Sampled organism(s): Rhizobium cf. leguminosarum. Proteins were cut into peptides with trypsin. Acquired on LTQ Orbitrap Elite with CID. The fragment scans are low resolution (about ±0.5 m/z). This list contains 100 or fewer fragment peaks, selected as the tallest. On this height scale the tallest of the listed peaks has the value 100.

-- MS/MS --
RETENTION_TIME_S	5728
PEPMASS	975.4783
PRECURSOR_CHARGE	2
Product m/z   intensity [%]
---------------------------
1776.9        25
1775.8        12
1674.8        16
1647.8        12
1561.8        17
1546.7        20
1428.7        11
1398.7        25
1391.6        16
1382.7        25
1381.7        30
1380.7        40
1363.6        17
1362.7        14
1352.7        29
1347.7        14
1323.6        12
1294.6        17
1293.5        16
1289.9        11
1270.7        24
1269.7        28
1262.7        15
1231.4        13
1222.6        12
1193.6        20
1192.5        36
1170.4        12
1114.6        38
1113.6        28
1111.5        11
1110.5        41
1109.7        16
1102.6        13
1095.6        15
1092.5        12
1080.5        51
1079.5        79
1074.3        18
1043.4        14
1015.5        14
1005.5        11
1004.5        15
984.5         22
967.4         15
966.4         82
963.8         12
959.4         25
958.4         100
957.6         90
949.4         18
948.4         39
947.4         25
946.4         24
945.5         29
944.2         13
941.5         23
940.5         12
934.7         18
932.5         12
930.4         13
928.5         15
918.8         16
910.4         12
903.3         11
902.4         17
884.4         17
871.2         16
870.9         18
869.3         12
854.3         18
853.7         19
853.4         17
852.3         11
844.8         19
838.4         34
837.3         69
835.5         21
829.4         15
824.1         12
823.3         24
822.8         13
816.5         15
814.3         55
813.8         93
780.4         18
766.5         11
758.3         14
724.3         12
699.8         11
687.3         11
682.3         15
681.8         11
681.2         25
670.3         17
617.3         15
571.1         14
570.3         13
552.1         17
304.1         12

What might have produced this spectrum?
#1 AAADAGLSTLIEGVEM(ox)TER	99%

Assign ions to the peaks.
y2 at 304.1, y4 at 552.1, b7 at 570.3, y5 at 681.2, y6 at 780.4, y7 at 837.3, y7 isotope at 838.4, b10-H2O at 853.4, y8-H2O at 948.4, b11 at 984.5, y9 at 1079.5, y9 isotope at 1080.5, b12-H2O at 1095.6, b12 at 1113.6, y10 at 1192.5, y10 isotope at 1193.6, b14 at 1269.7, b14 isotope at 1270.7, y11 at 1293.5, y11 isotope at 1294.6, y12-H2O at 1362.7, y12 at 1380.7, y12 isotope at 1381.7, b15 at 1398.7, b18 at 1775.8